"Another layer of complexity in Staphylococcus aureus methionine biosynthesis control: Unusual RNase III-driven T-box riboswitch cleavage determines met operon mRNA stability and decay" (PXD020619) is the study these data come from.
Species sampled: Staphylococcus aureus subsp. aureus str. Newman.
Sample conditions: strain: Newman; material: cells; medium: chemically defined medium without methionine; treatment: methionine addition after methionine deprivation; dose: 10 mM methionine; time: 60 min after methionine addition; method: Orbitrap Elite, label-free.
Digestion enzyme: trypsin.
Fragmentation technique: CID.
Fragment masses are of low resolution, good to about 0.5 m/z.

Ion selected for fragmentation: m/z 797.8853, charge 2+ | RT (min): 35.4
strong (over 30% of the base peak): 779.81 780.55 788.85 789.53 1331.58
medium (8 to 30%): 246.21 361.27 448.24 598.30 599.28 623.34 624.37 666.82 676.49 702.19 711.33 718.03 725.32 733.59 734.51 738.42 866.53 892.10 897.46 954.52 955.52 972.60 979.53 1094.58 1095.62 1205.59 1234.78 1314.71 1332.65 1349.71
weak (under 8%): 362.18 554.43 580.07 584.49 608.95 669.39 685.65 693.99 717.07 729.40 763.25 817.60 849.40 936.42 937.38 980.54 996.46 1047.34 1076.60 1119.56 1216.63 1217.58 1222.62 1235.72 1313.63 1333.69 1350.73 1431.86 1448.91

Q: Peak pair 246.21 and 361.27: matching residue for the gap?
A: The two peaks differ by 115.06; this matches aspartate (D), residue mass 115.03.

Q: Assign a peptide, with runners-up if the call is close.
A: ENEKDIKDFDDVK
Est. probability: 0.99
Other possibilities: nothing close

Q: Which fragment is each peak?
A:
246.21 y2
361.27 y3
598.30 b5-H2O
623.34 y5
676.49 y11²⁺
711.33 b6-H2O
729.40 b6
733.59 y12²⁺
738.42 y6
788.85 parent-H2O²⁺
849.40 y7-NH3
866.53 y7
954.52 b8-H2O
972.60 b8
979.53 y8
980.54 y8+i
1076.60 y9-H2O
1094.58 y9
1095.62 y9+i
1119.56 b9
1205.59 y10-NH3
1216.63 b10-H2O
1222.62 y10
1234.78 b10
1235.72 b10+i
1331.58 b11-H2O
1349.71 b11
1350.73 b11+i

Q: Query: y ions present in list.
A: y2, y3, y5, y6, y7, y8, y9, y10, y11 and y12.